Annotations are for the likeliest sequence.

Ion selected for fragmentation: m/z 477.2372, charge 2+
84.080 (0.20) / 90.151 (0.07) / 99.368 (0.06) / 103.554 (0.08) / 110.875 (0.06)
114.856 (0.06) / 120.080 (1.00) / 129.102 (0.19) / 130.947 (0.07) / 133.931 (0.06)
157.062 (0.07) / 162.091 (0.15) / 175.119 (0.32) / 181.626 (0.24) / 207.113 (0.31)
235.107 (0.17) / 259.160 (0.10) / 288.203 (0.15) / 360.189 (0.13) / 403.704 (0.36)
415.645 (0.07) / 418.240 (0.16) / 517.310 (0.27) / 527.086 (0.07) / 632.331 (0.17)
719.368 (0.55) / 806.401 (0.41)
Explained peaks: 84.08 is K-NH3 immonium, 120.08 is F immonium, 175.12 is y1+, 207.11 is a2+, 235.11 is b2+, 259.16 is y4++, 360.19 is y6++, 403.70 is y7++, 418.24 is y3+, 517.31 is y4+, 632.33 is y5+, 719.37 is y6+, 806.40 is y7+
Top candidate: FSSDVKDR [near certain]
Molecular formula: C40H64N12O15; Precursor mass error: -1.6 ppm; Matched intensity: 75%; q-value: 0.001; Order not shown by the fragments: K6-D7

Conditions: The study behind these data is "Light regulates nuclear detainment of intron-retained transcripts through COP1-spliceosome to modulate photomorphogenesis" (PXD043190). The sample was obtained from Arabidopsis thaliana. Recorded for this sample: genotype: DCS3 overexpression (HA tag); treatment: immunoprecipitation bait DCS3 (HA tag). The digesting enzyme was trypsin. Acquisition: HCD on Orbitrap Fusion.